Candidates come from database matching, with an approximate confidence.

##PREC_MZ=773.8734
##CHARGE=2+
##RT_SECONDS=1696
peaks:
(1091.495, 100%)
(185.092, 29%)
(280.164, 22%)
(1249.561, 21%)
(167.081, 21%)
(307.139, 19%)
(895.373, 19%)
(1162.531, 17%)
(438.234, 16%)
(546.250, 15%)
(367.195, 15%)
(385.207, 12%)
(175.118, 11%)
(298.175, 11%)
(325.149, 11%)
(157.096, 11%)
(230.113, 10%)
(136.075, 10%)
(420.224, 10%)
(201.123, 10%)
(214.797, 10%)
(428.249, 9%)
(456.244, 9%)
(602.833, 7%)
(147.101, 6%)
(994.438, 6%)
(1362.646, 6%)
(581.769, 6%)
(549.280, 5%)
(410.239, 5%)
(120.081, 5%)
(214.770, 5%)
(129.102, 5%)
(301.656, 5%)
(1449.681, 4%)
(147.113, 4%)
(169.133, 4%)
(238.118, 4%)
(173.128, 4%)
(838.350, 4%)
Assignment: PSLSAPVGC(cam)ETIC(cam)R (99%)
Modified residues: carbamidomethylation on C9 and carbamidomethylation on C13 | Molecular formula: C63H107N19O22S2 | Calculated monoisotopic mass: 1545.7279 Da | Precursor error: +2.8 ppm | Share of listed intensity explained: 76% | Order not fixed by the main ion series: C9-E10, T11-C13
Matched peaks:
| m/z | ion |
|---|---|
| 157.096 | a2 |
| 167.081 | b2-18 |
| 173.128 | int SL-28 |
| 175.118 | y1 |
| 185.092 | b2 |
| 201.123 | int SL |
| 280.164 | b3-18 |
| 298.175 | b3 |
| 367.195 | b4-18 |
| 385.207 | b4 |
| 428.249 | a5 |
| 438.234 | b5-18 |
| 456.244 | b5 |
| 546.250 | y9(2+) |
| 549.280 | y4 |
| 581.769 | y10(2+) |
| 838.350 | y6 |
| 895.373 | y7 |
| 994.438 | y8 |
| 1091.495 | y9 |
| 1162.531 | y10 |
| 1249.561 | y11 |
| 1362.646 | y12 |
| 1449.681 | y13 |

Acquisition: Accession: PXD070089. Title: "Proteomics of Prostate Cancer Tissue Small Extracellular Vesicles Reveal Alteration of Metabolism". Organism: Mus musculus. sEVs isolated by ultracentrifugation with an iodixanol cushion; urea lysis, reduction and alkylation, acetone precipitation, trypsin digestion, C18 desalting; label-free LC-MS/MS on a Q Exactive HF. Experimental condition: material: prostate tissue small extracellular vesicles; extract: ultracentrifugation with iodixanol density cushion. Peptides were generated by digestion with trypsin. Fragmentation by HCD; spectra measured on Q Exactive HF.